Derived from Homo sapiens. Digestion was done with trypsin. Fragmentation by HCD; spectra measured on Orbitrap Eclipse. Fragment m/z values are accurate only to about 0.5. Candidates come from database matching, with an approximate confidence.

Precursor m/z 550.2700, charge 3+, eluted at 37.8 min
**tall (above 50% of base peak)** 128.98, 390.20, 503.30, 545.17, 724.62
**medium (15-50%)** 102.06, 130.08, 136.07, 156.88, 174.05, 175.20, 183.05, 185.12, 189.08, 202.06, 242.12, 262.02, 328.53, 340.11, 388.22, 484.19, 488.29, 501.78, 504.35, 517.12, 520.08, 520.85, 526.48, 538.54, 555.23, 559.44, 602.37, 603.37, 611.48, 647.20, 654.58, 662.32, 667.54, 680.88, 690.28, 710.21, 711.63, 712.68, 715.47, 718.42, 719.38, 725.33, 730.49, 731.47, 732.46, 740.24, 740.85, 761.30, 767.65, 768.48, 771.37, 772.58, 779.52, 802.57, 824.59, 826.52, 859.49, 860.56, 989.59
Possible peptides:
#1 NSSGWKEEEVLQSR [0.99]
Molecular formula: C69H109N21O26
Error: +1.8 ppm
Cleavages seen: 10 of 13
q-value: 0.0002
Organism: Homo sapiens
Observed mass: 1647.788 Da
Residues the ladder does not order: N1-S2, G4-W5, S13-R14
Peak assignments: 262.02 -> y2; 390.20 -> y3; 503.30 -> y4; 602.37 -> y5; 731.47 -> y6; 860.56 -> y7; 989.59 -> y8; 559.44 -> y9^2; 680.88 -> y11^2; 724.62 -> y12^2; 202.06 -> b2; 771.37 -> b7-18; 174.05 -> a2; 504.35 -> y4 iso1; 603.37 -> y5 iso1; 732.46 -> y6 iso1